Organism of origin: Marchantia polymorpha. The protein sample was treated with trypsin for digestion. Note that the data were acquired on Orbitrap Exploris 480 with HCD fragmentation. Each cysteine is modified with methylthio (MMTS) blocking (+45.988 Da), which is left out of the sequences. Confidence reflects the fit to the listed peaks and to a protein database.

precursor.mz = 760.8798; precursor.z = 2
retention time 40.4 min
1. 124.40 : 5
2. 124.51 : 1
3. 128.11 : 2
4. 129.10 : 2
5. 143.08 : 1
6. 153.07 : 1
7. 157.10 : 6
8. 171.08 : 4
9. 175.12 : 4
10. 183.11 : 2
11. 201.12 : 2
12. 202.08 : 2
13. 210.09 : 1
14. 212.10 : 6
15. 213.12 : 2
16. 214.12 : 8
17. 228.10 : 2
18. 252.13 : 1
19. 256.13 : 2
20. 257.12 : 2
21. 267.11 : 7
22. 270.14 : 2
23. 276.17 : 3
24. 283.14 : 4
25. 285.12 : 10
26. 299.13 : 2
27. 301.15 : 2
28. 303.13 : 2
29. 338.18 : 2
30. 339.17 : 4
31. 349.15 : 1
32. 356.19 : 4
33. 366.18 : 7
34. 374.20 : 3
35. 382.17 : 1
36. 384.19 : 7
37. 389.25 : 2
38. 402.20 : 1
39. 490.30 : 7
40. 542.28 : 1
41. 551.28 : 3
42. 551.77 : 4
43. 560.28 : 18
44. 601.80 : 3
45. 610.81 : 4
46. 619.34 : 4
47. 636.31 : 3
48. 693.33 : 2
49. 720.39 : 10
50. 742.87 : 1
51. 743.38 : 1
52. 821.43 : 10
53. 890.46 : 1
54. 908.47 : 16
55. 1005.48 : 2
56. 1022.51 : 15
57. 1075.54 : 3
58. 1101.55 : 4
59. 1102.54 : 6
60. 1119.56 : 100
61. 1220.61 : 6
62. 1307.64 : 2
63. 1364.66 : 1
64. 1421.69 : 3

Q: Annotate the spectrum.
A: y1 +R (175.12), y2 +T (276.17), y3 +L (389.25), y4 +T (490.30), y5 +E (619.34), y6 +T (720.39), y7 +T (821.43), y8 +S (908.47), y9 +N (1022.51), y10 +P (1119.56), y10^2 (560.28), y11 +T (1220.61), y11^2 (610.81), y12 +S (1307.64), y13 +G (1364.66), y14 +G (1421.69), b2 +VG (157.10), b3 +G (214.12), b4 +S (301.15), b5 +T (402.20), y8-18 (890.46), y9-17 (1005.48), y10-18 (1101.55), y10-17 (1102.54), y10-18^2 (551.28), y10-17^2 (551.77), y11-18^2 (601.80), b4-18 (283.14), b5-18 (384.19), a2 (129.10), a5 (374.20), internal NS (202.08), internal PN (212.10), internal NST-18 (285.12), internal PNS (299.13), internal NST (303.13)

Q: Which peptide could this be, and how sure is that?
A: VGGSTPNSTTETLTR - near certain, 99%

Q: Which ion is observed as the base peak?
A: The peak at m/z 1119.56 belongs to y10, i.e. the last 10 residues (PNSTTETLTR), charge 1+.

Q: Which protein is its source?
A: Uncharacterized protein (AXG93_4751s1330, A0A176VHF4), residues 36 to 50.

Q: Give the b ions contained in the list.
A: b2, b3, b4 and b5.

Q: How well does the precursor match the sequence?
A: The deviation from the calculated m/z of 760.8812 is -1.8 ppm.